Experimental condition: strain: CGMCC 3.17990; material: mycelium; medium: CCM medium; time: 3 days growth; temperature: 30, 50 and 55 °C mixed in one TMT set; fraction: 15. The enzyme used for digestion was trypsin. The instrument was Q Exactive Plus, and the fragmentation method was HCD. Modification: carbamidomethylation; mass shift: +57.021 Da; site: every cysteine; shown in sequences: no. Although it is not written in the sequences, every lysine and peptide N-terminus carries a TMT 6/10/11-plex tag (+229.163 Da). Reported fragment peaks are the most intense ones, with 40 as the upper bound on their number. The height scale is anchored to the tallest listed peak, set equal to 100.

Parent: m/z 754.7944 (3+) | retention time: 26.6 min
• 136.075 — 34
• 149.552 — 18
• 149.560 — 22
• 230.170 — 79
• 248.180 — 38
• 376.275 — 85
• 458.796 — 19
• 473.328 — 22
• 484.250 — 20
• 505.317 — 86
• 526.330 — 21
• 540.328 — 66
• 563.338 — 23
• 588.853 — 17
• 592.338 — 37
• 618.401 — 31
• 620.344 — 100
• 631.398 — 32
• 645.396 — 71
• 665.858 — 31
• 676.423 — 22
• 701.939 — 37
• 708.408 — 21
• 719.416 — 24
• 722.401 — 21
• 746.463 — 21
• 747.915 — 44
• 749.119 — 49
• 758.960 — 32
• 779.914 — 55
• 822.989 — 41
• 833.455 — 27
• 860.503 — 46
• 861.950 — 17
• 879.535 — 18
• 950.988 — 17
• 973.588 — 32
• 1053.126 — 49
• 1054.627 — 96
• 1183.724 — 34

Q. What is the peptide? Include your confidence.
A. ELSKYPILNQIEK - firm

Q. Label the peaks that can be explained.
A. 505.317 (y2), 376.275 (y1), 230.170 (intact tag), 645.396 (b7++), 540.328 (b5++), 749.119 (p-NH3+++), 860.503 (y5), 822.989 (b10++), 701.939 (b8++), 136.075 (imm. Y), 1183.724 (y8), 758.960 (b9++), 973.588 (y6), 618.401 (y3), 746.463 (y4), 458.796 (b4++), 879.535 (b11++), 588.853 (b6++)